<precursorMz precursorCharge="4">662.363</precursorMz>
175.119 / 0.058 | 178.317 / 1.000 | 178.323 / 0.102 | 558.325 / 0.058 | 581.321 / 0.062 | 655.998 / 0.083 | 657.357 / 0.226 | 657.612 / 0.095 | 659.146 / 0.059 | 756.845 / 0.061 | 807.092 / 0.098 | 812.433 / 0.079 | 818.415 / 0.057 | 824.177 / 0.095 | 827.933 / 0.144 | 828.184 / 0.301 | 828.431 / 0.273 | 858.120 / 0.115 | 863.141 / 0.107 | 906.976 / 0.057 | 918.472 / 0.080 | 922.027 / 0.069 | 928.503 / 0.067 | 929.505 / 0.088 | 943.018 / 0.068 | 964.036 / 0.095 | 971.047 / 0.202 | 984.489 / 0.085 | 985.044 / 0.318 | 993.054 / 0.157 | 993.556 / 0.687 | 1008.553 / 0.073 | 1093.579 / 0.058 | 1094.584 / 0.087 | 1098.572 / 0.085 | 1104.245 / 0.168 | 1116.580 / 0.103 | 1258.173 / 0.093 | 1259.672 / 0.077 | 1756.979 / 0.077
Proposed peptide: VLAAIREELAELTRYPDGNGFALK, tentative, 60%
Neutral mass: 2645.423 Da
Fragment matches:
- 818.415: z15^2
- 918.472: y9
- 922.027: c16^2
- 1093.579: c20^2

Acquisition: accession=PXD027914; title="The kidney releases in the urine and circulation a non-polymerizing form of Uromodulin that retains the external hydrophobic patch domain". Experimental condition: organism: Homo sapiens; method: Orbitrap Fusion Lumos, trypsin digest, EThcD. The peptides result from digestion with trypsin. Ion dissociation was performed by EThcD.